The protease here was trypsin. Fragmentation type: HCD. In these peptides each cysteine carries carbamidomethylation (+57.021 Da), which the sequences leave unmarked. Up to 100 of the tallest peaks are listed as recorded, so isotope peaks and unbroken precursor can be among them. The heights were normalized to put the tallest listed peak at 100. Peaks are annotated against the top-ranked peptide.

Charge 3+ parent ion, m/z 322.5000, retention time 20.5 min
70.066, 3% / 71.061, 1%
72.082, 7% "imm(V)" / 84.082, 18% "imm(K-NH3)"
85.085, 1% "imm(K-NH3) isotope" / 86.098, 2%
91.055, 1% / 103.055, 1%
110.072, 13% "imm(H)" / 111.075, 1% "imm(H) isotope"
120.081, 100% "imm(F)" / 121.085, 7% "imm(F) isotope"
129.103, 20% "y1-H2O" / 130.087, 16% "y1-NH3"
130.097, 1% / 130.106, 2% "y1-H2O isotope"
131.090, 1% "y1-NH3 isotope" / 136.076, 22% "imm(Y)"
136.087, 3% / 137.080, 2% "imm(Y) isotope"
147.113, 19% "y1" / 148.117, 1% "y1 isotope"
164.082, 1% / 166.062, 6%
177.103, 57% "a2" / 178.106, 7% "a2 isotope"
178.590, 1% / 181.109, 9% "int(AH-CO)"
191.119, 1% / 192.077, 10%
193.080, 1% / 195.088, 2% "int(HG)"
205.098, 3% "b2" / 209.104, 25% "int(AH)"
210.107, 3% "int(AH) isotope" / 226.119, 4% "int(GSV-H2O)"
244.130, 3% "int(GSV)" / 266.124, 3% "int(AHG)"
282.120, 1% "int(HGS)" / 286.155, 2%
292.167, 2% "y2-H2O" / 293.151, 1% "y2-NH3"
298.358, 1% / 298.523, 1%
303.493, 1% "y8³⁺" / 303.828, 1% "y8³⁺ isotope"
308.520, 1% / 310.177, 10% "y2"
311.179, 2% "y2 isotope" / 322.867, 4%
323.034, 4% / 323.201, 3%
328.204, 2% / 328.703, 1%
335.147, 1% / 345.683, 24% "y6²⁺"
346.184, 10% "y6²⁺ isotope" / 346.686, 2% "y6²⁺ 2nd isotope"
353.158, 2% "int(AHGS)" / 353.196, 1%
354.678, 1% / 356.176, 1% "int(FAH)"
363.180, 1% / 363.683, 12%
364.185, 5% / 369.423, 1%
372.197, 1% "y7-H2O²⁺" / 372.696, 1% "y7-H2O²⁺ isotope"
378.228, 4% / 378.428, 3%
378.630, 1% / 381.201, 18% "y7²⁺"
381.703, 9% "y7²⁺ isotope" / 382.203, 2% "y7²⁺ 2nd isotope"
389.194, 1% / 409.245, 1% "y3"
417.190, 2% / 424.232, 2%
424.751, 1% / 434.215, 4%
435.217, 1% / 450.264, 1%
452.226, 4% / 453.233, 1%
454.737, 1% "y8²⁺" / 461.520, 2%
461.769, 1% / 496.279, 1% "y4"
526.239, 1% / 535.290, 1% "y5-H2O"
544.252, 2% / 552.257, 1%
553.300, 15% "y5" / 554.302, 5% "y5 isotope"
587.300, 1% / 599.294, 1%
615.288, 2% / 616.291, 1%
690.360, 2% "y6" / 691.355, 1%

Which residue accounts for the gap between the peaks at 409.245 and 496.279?
A residue mass of 87.032, that of serine (S), matches the observed gap of 87.034.

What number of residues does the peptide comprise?
It contains 9 residues.

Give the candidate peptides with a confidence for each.
* GFAHGSVYK (very strong)